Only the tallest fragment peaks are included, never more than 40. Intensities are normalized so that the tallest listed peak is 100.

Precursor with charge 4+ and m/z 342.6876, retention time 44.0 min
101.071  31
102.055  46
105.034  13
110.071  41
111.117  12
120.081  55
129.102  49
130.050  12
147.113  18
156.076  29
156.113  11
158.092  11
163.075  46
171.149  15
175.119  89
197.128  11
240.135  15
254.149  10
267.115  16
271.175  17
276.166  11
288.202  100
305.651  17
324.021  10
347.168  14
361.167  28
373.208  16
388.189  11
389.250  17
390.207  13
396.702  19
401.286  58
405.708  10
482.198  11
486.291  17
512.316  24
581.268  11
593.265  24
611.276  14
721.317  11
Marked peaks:
y2: 288.20
y1: 175.12
y3: 401.29
a1: 102.06
Imm-H: 110.07
Imm-Q: 101.07
b6-H2O 2+: 361.17
b5-H2O: 593.27
y4-H2O: 512.32
y2-NH3: 271.18
b2-H2O: 240.14
b5: 611.28
internal SEHQ: 482.20
b6-H2O: 721.32
y1-NH3: 158.09
Candidate peptides:
1) EKSEHQVELIR: 0.90
Mods: none
Protein's organism: Saccharomyces cerevisiae

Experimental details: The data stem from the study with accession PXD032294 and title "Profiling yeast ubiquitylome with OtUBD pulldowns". The biological material was derived from Saccharomyces cerevisiae. Experimental condition: material: whole cell lysate, affinity pulldown eluate; medium: YPD; time: mid-exponential phase. Proteolytic enzyme: trypsin. Mass spectrometer: Q Exactive.